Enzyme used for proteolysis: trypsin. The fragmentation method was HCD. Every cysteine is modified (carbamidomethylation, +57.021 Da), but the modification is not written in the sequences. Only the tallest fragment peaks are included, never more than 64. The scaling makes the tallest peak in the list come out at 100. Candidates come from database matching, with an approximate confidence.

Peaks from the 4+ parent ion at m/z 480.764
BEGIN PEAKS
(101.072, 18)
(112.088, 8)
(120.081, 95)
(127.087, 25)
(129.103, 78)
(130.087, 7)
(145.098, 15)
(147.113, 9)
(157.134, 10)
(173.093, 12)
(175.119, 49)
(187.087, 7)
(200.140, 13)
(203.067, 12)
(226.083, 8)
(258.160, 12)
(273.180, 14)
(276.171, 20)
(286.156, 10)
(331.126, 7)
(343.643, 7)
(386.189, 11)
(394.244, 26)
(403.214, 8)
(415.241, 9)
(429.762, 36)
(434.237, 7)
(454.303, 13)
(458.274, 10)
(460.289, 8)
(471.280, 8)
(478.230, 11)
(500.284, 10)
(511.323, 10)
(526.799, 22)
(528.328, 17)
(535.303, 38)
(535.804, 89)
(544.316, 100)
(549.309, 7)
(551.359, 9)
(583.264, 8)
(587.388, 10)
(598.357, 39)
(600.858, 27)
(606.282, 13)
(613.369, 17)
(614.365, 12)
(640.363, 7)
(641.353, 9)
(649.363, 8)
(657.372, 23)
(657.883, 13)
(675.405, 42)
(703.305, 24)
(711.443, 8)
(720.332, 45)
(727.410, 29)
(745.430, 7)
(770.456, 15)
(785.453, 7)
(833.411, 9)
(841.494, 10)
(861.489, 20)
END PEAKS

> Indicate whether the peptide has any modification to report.
No, nothing to report.

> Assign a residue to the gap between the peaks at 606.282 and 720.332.
The interval measures 114.050 and matches asparagine (N), residue mass 114.043.

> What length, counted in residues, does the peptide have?
It has 16 residues.

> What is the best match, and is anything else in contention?
FKSDQNLQTALELTRR (prob. 98%)

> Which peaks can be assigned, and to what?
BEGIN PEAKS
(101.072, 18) immonium Q
(112.088, 8) immonium R-NH3
(120.081, 95) immonium F
(127.087, 25) unassigned
(129.103, 78) unassigned
(130.087, 7) unassigned
(145.098, 15) TA-CO internal
(147.113, 9) unassigned
(157.134, 10) unassigned
(173.093, 12) TA internal
(175.119, 49) y_1
(187.087, 7) unassigned
(200.140, 13) unassigned
(203.067, 12) SD internal
(226.083, 8) unassigned
(258.160, 12) b_2-H2O
(273.180, 14) y_4 2+
(276.171, 20) b_2
(286.156, 10) unassigned
(331.126, 7) SDQ internal
(343.643, 7) unassigned
(386.189, 11) unassigned
(394.244, 26) y_6 2+
(403.214, 8) unassigned
(415.241, 9) y_3-NH3
(429.762, 36) y_7 2+
(434.237, 7) unassigned
(454.303, 13) unassigned
(458.274, 10) unassigned
(460.289, 8) unassigned
(471.280, 8) y_8-H2O 2+
(478.230, 11) b_4
(500.284, 10) ELTR internal
(511.323, 10) unassigned
(526.799, 22) unassigned
(528.328, 17) y_4-NH3
(535.303, 38) unassigned
(535.804, 89) y_9-NH3 2+
(544.316, 100) y_9 2+
(549.309, 7) unassigned
(551.359, 9) unassigned
(583.264, 8) unassigned
(587.388, 10) unassigned
(598.357, 39) unassigned
(600.858, 27) y_10 2+
(606.282, 13) b_5
(613.369, 17) unassigned
(614.365, 12) unassigned
(640.363, 7) unassigned
(641.353, 9) unassigned
(649.363, 8) y_11-NH3 2+
(657.372, 23) y_5-NH3
(657.883, 13) y_11 2+
(675.405, 42) unassigned
(703.305, 24) b_6-NH3
(711.443, 8) unassigned
(720.332, 45) b_6
(727.410, 29) unassigned
(745.430, 7) unassigned
(770.456, 15) y_6-NH3
(785.453, 7) unassigned
(833.411, 9) b_7
(841.494, 10) y_7-NH3
(861.489, 20) unassigned
END PEAKS

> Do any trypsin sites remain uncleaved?
Missed cleavage count: 2; located after K2 and R15.

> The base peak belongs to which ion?
The annotation at m/z 544.316 is y_9 2+, which stands for the last 9 residues (QTALELTRR), charge 2+.